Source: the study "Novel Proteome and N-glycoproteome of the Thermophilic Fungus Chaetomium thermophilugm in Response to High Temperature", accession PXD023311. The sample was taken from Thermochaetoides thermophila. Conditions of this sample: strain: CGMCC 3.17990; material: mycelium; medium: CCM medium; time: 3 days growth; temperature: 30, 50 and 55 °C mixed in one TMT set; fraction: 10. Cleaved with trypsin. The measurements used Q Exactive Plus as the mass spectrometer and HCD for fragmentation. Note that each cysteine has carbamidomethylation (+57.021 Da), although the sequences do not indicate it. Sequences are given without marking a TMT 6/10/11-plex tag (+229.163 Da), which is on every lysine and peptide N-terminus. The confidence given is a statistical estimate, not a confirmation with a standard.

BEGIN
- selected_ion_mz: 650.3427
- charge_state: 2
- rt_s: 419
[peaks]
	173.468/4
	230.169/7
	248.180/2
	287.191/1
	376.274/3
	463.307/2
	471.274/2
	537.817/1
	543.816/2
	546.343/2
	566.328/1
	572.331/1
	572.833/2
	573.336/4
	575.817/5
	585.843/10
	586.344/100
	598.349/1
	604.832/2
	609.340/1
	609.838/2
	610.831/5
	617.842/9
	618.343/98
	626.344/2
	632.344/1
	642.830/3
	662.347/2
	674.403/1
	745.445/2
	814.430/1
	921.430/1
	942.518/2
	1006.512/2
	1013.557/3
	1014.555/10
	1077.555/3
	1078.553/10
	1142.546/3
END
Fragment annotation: 376.274 y1 +K, 463.307 y2 +S, 287.191 b1 +G, 546.343 y3-CH4SO, 674.403 y4-CH4SO, 745.445 y5-CH4SO, 626.344 b5-CH4SO, 618.343 precursor-CH4SO^2+, 230.169 cleaved tag
Matches: {"GGM[Oxidation]AQM[Oxidation]SK": "90%"}
Modifications: oxidation on M3 and oxidation on M6
Calculated mass: 1298.6728 Da
Mass error: -1.5 ppm
Cleavages seen: 3 of 7
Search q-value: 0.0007
Organism: Chaetomium thermophilum
Precursor neutral mass: 1298.671 Da
Stretches of unproven order: G2-M6